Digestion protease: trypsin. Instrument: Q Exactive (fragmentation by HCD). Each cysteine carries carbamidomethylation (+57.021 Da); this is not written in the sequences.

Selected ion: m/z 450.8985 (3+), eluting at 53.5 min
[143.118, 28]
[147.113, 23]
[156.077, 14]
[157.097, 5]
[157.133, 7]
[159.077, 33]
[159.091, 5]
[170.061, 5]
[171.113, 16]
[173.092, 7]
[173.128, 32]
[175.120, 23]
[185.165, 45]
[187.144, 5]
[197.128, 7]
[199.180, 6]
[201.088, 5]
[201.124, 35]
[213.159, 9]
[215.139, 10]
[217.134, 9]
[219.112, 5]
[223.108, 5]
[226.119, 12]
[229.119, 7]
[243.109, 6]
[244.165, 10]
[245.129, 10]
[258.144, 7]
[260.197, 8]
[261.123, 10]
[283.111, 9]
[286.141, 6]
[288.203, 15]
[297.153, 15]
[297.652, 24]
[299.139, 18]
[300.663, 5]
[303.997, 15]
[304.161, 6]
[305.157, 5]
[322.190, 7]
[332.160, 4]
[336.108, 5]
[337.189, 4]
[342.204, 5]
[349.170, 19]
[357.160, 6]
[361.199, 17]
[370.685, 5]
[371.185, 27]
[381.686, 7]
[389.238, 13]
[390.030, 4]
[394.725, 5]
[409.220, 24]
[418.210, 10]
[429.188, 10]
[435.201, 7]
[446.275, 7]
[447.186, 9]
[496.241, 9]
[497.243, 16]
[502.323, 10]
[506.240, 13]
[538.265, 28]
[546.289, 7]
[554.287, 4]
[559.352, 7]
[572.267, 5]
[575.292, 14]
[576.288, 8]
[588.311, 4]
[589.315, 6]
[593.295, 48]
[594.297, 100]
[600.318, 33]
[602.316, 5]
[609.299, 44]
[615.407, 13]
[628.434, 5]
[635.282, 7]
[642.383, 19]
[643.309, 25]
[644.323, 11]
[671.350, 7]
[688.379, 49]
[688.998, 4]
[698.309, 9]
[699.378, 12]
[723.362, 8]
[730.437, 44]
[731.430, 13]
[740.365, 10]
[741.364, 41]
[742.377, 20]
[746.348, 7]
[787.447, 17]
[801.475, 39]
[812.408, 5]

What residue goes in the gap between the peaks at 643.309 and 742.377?
They sit 99.068 apart, and that matches valine (V) (residue mass 99.068).

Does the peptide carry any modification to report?
No reportable modification.

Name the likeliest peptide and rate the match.
1. KWEAAGVAESFR	fairly confident

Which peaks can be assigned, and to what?
159.09 W immonium, 175.12 y1, 261.12 y4-NH3²⁺, 305.16 y5²⁺, 322.19 y2, 409.22 y3, 497.24 b4-H2O, 506.24 b10-H2O²⁺, 538.27 y4, 609.30 y5, 643.31 b6, 742.38 b7
Apparently also in the isolation window: SAFPFSDK (2+), giving 147.11 y1, 159.08 b2, 349.17 y3, 496.24 y4, 593.30 y5, 740.37 y6